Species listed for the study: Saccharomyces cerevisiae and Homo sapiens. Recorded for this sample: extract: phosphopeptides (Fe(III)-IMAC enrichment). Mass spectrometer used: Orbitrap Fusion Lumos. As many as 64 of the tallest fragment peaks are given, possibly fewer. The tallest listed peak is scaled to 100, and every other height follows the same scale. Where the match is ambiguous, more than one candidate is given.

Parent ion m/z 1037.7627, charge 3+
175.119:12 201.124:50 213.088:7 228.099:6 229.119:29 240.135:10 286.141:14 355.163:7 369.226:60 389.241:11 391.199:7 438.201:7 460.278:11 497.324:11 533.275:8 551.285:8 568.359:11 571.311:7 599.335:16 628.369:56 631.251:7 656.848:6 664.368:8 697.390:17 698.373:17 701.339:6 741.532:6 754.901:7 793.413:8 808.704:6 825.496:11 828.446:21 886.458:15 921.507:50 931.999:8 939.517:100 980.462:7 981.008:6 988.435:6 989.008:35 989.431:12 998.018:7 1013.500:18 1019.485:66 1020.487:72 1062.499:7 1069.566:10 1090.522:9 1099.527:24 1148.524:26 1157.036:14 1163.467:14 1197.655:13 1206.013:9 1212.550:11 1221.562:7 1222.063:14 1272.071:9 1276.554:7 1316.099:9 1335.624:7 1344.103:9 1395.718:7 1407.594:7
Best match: DLGSTEDGDGT(+79.97)DDFLT(+79.97)DKEDEKAKPPR - probable, 95%
PTMs: phosphorylation on T11 and phosphorylation on T16
Chemical formula: C122H193N33O58P2
Backbone bonds with an ion: 10 of 26
Residues the ladder does not order: D1-L2, S4-T16, E19-D20, E21-K22
Interpreted peaks: 175.12 -> y1, 201.12 -> a2, 229.12 -> b2, 286.14 -> b3, 355.16 -> b4-H2O, 369.23 -> y3, 497.32 -> y4, 568.36 -> y5, 599.34 -> y10++, 656.85 -> y11++, 698.37 -> y12-H3PO4++, 825.50 -> y7, 828.45 -> y14-H3PO4++, 1069.57 -> y9, 1148.52 -> y20-H3PO4++, 1197.66 -> y10, 1395.72 -> y12-H3PO4